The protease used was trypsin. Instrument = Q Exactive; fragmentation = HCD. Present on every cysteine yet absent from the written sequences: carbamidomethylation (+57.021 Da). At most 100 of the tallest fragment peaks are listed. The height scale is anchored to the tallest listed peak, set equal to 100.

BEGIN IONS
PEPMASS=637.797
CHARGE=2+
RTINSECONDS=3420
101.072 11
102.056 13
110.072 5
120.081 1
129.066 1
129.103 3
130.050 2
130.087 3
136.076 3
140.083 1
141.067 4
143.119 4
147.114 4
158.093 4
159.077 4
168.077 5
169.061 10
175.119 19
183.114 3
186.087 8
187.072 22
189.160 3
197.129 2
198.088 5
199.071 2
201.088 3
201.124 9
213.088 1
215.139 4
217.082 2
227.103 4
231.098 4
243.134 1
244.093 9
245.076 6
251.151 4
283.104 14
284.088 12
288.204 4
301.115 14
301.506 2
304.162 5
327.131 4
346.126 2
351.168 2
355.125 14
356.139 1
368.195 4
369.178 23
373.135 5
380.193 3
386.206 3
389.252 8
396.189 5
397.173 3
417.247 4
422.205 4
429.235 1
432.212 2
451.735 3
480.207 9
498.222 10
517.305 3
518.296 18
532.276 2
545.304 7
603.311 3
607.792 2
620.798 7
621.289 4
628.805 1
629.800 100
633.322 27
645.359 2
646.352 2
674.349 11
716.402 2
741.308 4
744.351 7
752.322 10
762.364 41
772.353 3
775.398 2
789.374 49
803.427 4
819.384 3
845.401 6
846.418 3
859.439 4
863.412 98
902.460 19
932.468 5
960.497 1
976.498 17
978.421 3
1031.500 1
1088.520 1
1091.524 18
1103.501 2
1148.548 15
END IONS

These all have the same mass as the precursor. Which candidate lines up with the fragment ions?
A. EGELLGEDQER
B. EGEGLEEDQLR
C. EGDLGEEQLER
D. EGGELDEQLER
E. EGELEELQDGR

D. The counts of b and y ions that match are 5 for A, 8 for B, 7 for C, 13 for D and 3 for E.

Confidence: 99%
Ions assigned: {"imm. Q": 101.072, "a1+": 102.056, "y1-NH3+": 158.093, "a2+": 159.077, "b2-H2O+": 169.061, "y1+": 175.119, "b2+": 187.072, "b3+": 244.093, "y2+": 304.162, "b4-H2O+": 355.125, "b4+": 373.135, "y3+": 417.247, "y7++": 451.735, "y4+": 545.304, "y5+": 674.349, "y6-NH3+": 772.353, "y6+": 789.374, "y7+": 902.460, "y8+": 1031.500, "y9+": 1088.520}